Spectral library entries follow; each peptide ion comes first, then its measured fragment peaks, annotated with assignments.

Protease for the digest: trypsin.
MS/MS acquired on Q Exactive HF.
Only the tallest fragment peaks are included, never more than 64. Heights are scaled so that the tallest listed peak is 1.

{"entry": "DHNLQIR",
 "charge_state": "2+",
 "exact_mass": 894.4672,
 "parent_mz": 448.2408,
 "peaks": {"70.066": 0.07, "71.086": 0.04, "72.081": 0.10, "84.045": [0.04, "Q-NH3 immonium"], "84.081": 0.08, "85.102": 0.03, "86.097": [0.25, "L/I immonium"], "88.040": [0.04, "a1"], "101.071": [0.04, "Q immonium"], "110.072": [0.30, "H immonium"], "116.071": 0.03, "129.102": 0.18, "136.087": 0.03, "147.113": 0.09, "149.024": 0.08, "157.133": 0.07, "158.093": [0.06, "y1-NH3"], "166.061": 0.09, "173.128": 0.03, "175.119": [0.26, "y1"], "180.076": 0.03, "180.102": 0.03, "187.108": 0.03, "207.088": 0.05, "208.071": 0.07, "225.098": [0.28, "a2"], "235.083": [0.16, "b2-H2O"], "236.066": 0.22, "252.109": [0.09, "int(HN)"], "253.093": [1.00, "b2"], "260.198": 0.04, "261.199": 0.06, "271.176": [0.04, "y2-NH3"], "288.203": [0.10, "y2"], "327.724": 0.03, "349.126": [0.10, "b3-H2O"], "350.111": [0.04, "b3-NH3"], "356.193": [0.05, "int(NLQ)"], "360.030": 0.04, "361.027": 0.05, "362.027": 0.10, "367.136": [0.13, "b3"], "382.214": [0.10, "y6-NH3(2+)"], "387.207": 0.05, "389.721": 0.04, "390.727": [0.35, "y6(2+)"], "395.718": 0.08, "396.214": 0.13, "399.237": [0.03, "y3-NH3"], "415.255": 0.04, "416.262": [0.17, "y3"], "421.720": 0.03, "422.212": 0.05, "430.228": 0.03, "430.723": 0.29, "439.235": [0.27, "precursor-H2O(2+)"], "472.286": 0.05, "480.221": [0.04, "b4"], "529.347": [0.33, "y4"], "609.333": 0.04, "626.360": [0.09, "y5-NH3"], "635.280": 0.03, "643.389": [0.71, "y5"], "654.363": 0.04}}
Match probability: 0.99

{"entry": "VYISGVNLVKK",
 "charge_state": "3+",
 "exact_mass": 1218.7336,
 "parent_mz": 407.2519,
 "peaks": {"86.097": [0.72, "L/I immonium"], "87.056": [0.02, "N immonium"], "91.055": 0.03, "110.072": 0.02, "120.081": 0.12, "129.102": [0.24, "y1-H2O"], "130.086": [0.08, "y1-NH3"], "136.076": [1.00, "Y immonium"], "147.113": [0.17, "y1"], "157.134": 0.02, "173.129": [0.11, "int(IS-CO)"], "175.119": 0.04, "185.165": 0.05, "187.145": 0.02, "200.140": [0.02, "int(NL-CO)"], "201.124": [0.07, "int(IS)"], "214.118": [0.02, "int(VN)"], "228.134": [0.03, "int(NL)"], "228.171": [0.03, "int(VK)"], "233.164": 0.05, "234.146": 0.02, "235.144": [0.54, "a2"], "240.135": [0.02, "int(ISG-H2O)"], "244.129": [0.04, "int(SGV)"], "249.160": [0.35, "int(YI-CO)"], "257.196": [0.02, "y2-H2O"], "258.146": [0.02, "int(ISG)"], "263.139": [0.16, "b2"], "271.140": [0.03, "int(GVN)"], "275.208": [0.13, "y2"], "277.154": [0.06, "int(YI)"], "294.181": 0.03, "327.203": [0.06, "int(VNL)"], "358.171": [0.03, "int(SGVN)"], "371.239": 0.07, "374.278": [0.09, "y3"], "379.249": [0.04, "y7(2+)"], "384.225": [0.06, "int(GVNL)"], "414.255": [0.03, "y8-NH3(2+)"], "422.766": [0.23, "y8(2+)"], "426.234": 0.02, "430.267": 0.03, "443.262": 0.03, "454.232": 0.05, "471.257": 0.09, "479.309": [0.09, "y9(2+)"], "483.293": 0.02, "487.359": [0.06, "y4"], "525.302": 0.03, "542.333": 0.04, "543.328": 0.02, "551.258": 0.02, "553.300": 0.05, "559.765": 0.05, "570.326": 0.07, "584.373": [0.02, "y5-NH3"], "599.351": 0.03, "600.368": 0.04, "601.404": [0.18, "y5"], "700.482": 0.03, "757.493": [0.24, "y7"], "827.504": [0.03, "y8-NH3"], "828.495": 0.02, "844.525": [0.67, "y8"]}}
Match probability: 0.99

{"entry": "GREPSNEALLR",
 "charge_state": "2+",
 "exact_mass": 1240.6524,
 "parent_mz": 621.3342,
 "peaks": {"86.097": [0.32, "L/I immonium"], "91.929": 0.07, "110.072": 0.13, "129.102": 0.29, "145.882": 0.09, "147.112": 0.09, "153.986": 0.08, "155.387": 0.15, "155.400": 0.16, "157.110": [0.09, "y1-H2O"], "158.092": [0.09, "y1-NH3"], "175.119": [1.00, "y1"], "197.103": [0.46, "b2-NH3"], "214.130": [0.22, "b2"], "225.098": 0.42, "239.113": 0.17, "240.098": 0.15, "271.176": [0.17, "y2-NH3"], "288.204": [0.09, "y2"], "306.263": 0.10, "311.134": 0.24, "315.175": [0.24, "a3"], "343.172": [0.26, "b3"], "450.251": [0.28, "y8(2+)"], "472.326": [0.39, "y4"], "489.686": 0.09, "581.284": 0.09, "592.332": 0.10, "601.367": [0.09, "y5"], "604.314": 0.21, "604.805": 0.18, "612.327": [0.24, "precursor-H2O(2+)"], "612.824": [0.31, "precursor-NH3(2+)"], "613.318": 0.87, "631.315": 0.34, "666.310": 0.11, "744.399": 0.27, "770.349": [0.32, "b7"], "802.437": [0.18, "y7"], "841.382": [0.25, "b8"], "845.452": 0.33, "899.493": [0.90, "y8"], "905.436": 0.46, "916.482": 0.22, "926.462": 0.11, "954.463": [0.31, "b9"], "962.467": 0.08, "987.521": 0.38, "1019.479": 0.19, "1028.540": [0.35, "y9"], "1039.557": [0.19, "a10"], "1040.536": 0.12, "1067.555": [0.37, "b10"], "1068.541": 0.14}}
Match probability: 0.99